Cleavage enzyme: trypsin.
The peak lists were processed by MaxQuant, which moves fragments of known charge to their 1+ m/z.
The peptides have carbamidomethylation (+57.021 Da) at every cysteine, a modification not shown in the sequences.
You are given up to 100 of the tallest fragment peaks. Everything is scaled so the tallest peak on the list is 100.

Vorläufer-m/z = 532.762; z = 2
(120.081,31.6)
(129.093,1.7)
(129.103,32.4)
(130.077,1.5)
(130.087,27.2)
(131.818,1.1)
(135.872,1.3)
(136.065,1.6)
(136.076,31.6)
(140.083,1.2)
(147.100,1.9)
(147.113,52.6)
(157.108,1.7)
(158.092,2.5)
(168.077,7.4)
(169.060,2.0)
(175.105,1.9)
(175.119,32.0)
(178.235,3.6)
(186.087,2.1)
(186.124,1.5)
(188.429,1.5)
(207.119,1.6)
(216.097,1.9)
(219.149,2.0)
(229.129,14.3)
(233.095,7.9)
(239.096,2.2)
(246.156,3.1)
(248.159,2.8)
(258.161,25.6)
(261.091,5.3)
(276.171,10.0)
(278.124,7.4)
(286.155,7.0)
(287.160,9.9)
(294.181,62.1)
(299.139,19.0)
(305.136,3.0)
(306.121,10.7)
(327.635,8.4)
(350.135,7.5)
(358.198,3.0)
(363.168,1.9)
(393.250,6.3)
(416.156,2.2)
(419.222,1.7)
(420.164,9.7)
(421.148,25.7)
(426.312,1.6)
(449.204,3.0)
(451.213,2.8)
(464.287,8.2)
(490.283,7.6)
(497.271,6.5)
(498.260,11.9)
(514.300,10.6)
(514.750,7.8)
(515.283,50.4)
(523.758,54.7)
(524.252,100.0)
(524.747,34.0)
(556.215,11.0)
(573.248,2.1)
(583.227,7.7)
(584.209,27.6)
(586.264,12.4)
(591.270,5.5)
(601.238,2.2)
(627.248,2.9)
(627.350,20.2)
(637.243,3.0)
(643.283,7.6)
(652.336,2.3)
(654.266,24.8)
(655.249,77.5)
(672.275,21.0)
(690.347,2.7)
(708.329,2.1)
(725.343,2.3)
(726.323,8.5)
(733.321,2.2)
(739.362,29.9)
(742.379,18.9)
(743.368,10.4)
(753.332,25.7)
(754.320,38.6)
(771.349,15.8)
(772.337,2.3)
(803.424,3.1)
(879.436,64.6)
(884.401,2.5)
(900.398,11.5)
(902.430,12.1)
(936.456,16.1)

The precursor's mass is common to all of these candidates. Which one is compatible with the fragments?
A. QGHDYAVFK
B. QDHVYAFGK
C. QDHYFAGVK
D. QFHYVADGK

The answer is A, QGHDYAVFK.

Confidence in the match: 0.99
Ion assignments: Imm-F at 120.08, y1-H2O at 129.10, y1-NH3 at 130.09, Imm-Y at 136.08, y1 at 147.11, a2 at 158.09, b2-H2O at 168.08, b2-NH3 at 169.06, b2 at 186.09, y2-H2O at 276.17, y2 at 294.18, b3-H2O at 305.14, b3-NH3 at 306.12, b6-H2O++ at 327.64, internal DYA at 350.14, y3 at 393.25, internal HDY at 416.16, b4-H2O at 420.16, b4-NH3 at 421.15, internal DYAV at 449.20, y4 at 464.29, prec-H2O++ at 523.76, prec-NH3++ at 524.25, b5-H2O at 583.23, b5-NH3 at 584.21, b5 at 601.24, y5 at 627.35, b6-H2O at 654.27, b6-NH3 at 655.25, b6 at 672.28, y6-NH3 at 725.34, y6 at 742.38, b7-H2O at 753.33, b7-NH3 at 754.32, b7 at 771.35, y7 at 879.44, b8-H2O at 900.40, y8 at 936.46